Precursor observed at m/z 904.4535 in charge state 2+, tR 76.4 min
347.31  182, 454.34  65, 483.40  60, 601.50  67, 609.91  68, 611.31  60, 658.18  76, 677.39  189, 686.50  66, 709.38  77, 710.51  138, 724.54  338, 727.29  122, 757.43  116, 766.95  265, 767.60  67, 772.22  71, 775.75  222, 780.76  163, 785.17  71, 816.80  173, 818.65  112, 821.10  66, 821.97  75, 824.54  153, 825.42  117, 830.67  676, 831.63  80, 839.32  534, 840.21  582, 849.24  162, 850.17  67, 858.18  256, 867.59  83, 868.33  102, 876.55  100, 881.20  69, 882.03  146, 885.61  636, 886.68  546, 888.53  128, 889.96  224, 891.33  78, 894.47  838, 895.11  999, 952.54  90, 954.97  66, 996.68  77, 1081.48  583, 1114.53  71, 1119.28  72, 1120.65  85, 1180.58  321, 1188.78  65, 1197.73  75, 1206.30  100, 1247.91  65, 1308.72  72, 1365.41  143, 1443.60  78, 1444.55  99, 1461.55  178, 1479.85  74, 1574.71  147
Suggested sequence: SAVANGQVEQFC(+57.02)AVLSK - 99%
Formula: C77H126N22O26S
Calculated monoisotopic mass: 1806.8934 Da
Matched intensity: 40%
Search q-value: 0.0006
Protein: E3 ubiquitin-protein ligase listerin (RKR1, Q04781)
Species: Saccharomyces cerevisiae
Stretches of unproven order: S1-V3, C12-V14, S16-K17
Labelled peaks: 347.31: y3 | 483.40: b6-NH3 | 611.31: b7-NH3 | 677.39: y6 | 709.38: b8-H2O | 727.29: b8 | 766.95: y14-H2O++ | 775.75: y14++ | 824.54: y7 | 839.32: b9-NH3 | 895.11: precursor-H2O++ | 952.54: y8 | 1081.48: y9 | 1114.53: b11-NH3 | 1180.58: y10 | 1308.72: y11 | 1365.41: y12 | 1443.60: b14-H2O | 1444.55: b14-NH3 | 1461.55: b14 | 1479.85: y13 | 1574.71: b15

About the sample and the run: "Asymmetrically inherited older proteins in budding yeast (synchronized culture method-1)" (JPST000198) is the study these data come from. The specimen is from Saccharomyces cerevisiae. Conditions of this sample: material: daughter cells; treatment: alpha-factor synchronization; time: one cell cycle after G1 release; fraction: fraction 10. Proteins were proteolysed with trypsin. The instrument in this experiment was LTQ Orbitrap. Low-resolution MS/MS; allow 0.5 m/z on fragment masses.